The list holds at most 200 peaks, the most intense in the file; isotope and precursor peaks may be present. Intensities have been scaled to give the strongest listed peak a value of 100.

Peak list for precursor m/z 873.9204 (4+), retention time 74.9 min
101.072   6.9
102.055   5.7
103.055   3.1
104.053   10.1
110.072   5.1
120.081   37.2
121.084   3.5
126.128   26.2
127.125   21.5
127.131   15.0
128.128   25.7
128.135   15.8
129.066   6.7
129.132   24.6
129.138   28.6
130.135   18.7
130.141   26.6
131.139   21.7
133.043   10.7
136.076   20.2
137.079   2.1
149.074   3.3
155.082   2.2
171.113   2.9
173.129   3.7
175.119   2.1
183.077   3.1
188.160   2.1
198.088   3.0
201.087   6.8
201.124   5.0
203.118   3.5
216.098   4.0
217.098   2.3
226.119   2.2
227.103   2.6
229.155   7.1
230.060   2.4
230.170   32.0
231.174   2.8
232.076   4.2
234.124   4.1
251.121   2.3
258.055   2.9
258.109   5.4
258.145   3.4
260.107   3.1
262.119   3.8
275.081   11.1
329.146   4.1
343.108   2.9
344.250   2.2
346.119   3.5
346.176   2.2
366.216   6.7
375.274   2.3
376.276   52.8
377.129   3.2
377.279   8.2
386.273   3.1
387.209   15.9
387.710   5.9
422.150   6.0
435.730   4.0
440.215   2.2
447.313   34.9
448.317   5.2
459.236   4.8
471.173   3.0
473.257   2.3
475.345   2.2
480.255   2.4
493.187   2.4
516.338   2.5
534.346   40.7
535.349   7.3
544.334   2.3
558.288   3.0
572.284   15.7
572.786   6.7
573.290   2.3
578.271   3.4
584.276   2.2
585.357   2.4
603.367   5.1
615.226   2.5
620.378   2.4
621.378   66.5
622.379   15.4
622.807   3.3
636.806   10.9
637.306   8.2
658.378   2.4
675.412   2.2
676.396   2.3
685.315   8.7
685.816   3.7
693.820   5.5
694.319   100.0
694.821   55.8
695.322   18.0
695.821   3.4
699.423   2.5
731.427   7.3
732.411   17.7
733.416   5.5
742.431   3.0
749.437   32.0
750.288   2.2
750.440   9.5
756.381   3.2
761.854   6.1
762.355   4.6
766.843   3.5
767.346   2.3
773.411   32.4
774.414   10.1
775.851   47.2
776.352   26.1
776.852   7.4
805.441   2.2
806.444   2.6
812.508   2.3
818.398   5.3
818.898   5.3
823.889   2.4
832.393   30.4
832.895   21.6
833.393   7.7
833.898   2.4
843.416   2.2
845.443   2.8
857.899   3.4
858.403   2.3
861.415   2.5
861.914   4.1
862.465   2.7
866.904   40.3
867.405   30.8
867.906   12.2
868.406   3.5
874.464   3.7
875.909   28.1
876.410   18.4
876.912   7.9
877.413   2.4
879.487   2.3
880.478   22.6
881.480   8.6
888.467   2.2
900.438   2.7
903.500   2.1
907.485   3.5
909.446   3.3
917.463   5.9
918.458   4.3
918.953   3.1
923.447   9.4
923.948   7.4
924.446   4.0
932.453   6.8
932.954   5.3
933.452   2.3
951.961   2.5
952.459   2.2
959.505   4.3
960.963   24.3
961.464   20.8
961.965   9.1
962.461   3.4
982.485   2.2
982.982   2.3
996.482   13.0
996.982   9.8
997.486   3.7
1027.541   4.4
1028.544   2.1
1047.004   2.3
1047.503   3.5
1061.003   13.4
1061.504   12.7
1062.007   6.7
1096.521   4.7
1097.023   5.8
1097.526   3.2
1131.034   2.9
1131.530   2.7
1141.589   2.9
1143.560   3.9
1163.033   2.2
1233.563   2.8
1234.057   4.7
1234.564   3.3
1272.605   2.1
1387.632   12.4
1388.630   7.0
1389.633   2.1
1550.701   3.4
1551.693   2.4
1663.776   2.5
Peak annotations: 101.072 -> imm(Q); 102.055 -> imm(E); 104.053 -> imm(M); 120.081 -> imm(F); 121.084 -> imm(F)+i; 126.128 -> tag reporter; 127.125 -> tag reporter; 127.131 -> tag reporter; 128.128 -> tag reporter; 128.135 -> tag reporter; 129.066 -> int. GA; 129.132 -> tag reporter; 129.138 -> tag reporter; 130.135 -> tag reporter; 130.141 -> tag reporter; 131.139 -> tag reporter; 133.043 -> imm(C(cam)); 136.076 -> imm(Y); 137.079 -> imm(Y)+i; 155.082 -> int. GP; 171.113 -> int. LG; 173.129 -> int. LS-CO; 183.077 -> int. AE-H2O; 198.088 -> int. QS-H2O; 201.087 -> int. AE; 201.124 -> int. LS; 216.098 -> int. QS; 227.103 -> int. PE; 230.170 -> whole tag; 231.174 -> whole tag+i; 232.076 -> int. AC[Carbamidomethyl]; 234.124 -> int. NF-CO; 258.109 -> int. GAE; 258.145 -> int. SLG; 260.107 -> int. MQ; 262.119 -> int. NF; 275.081 -> int. C[Carbamidomethyl]N; 329.146 -> int. GAEA; 346.119 -> int. AC[Carbamidomethyl]N; 366.216 -> y5-H2O^2; 376.276 -> y1; 377.279 -> y1+i; 386.273 -> b1; 387.209 -> b6^2; 387.710 -> b6^2+i; 422.150 -> int. C[Carbamidomethyl]NF; 447.313 -> y2; 448.317 -> y2+i; 459.236 -> b8^2; 471.173 -> int. PEED; 493.187 -> int. AC[Carbamidomethyl]NF; 516.338 -> y3-H2O; 534.346 -> y3; 535.349 -> y3+i; 572.284 -> b10^2; 572.786 -> b10^2+i; 573.290 -> b10^2+2i; 603.367 -> y4-H2O; 621.378 -> y4; 622.379 -> y4+i; 636.806 -> b11^2; 637.306 -> b11^2+i; 658.378 -> b5; 685.315 -> b12-H2O^2; 685.816 -> b12-H2O^2+i; 694.319 -> b12^2; 694.821 -> b12^2+i; 695.322 -> b12^2+2i; 695.821 -> b12^2+3i; 731.427 -> y5-H2O; 732.411 -> y5-NH3; 733.416 -> y5-NH3+i; 749.437 -> y5; 750.440 -> y5+i; 756.381 -> b6-NH3; 766.843 -> b13-H2O^2; 767.346 -> b13-H2O^2+i; 773.411 -> b6; 774.414 -> b6+i; 775.851 -> b13^2; 776.352 -> b13^2+i; 776.852 -> b13^2+2i; 832.393 -> b14^2; 832.895 -> b14^2+i; 833.393 -> b14^2+2i; 833.898 -> b14^2+3i; 843.416 -> b7-NH3; 862.465 -> y6-H2O; 866.904 -> b15-H2O^2; 867.405 -> b15-H2O^2+i; 867.906 -> b15-H2O^2+2i; 868.406 -> b15-H2O^2+3i; 875.909 -> b15^2; 876.410 -> b15^2+i; 876.912 -> b15^2+2i; 877.413 -> b15^2+3i; 880.478 -> y6; 881.480 -> y6+i; 900.438 -> b8-NH3; 917.463 -> b8; 923.447 -> b16-H2O^2; 923.948 -> b16-H2O^2+i; 924.446 -> b16-H2O^2+2i; 932.453 -> b16^2; 932.954 -> b16^2+i; 933.452 -> b16^2+2i; 951.961 -> b17-H2O^2; 952.459 -> b17-H2O^2+i; 960.963 -> b17^2; 961.464 -> b17^2+i; 961.965 -> b17^2+2i; 962.461 -> b17^2+3i; 996.482 -> b18^2; 996.982 -> b18^2+i; 997.486 -> b18^2+2i; 1027.541 -> y7; 1028.544 -> y7+i; 1061.003 -> b19^2; 1061.504 -> b19^2+i; 1062.007 -> b19^2+2i; 1096.521 -> b20^2; 1097.023 -> b20^2+i; 1097.526 -> b20^2+2i; 1141.589 -> y8; 1143.560 -> b10; 1233.563 -> b22^2; 1234.057 -> b22^2+i; 1234.564 -> b22^2+2i; 1272.605 -> b11; 1387.632 -> b12; 1388.630 -> b12+i; 1389.633 -> b12+2i; 1550.701 -> b13; 1551.693 -> b13+i; 1663.776 -> b14
Suggested sequence: [TMT6plex]-RGTGGDSGPEEDYLSLGAEAC[Carbamidomethyl]NFMQSSAK[TMT6plex]
Confidence in the match: high
Chemical formula: C140[13C]8H232N38[15N]2O53S2
Calculated monoisotopic mass: 3491.6339 Da
Mass error: +5.3 ppm
Share of listed intensity explained: 89%
Bond coverage: 23 of 28
Measured neutral mass: 3491.652 Da
Order not shown by the fragments: G2-G5, S7-G8, P9-E10

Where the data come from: Taxon: Mus musculus. The sample: material: skeletal muscle. Enzyme: trypsin. Instrument | Q Exactive HF.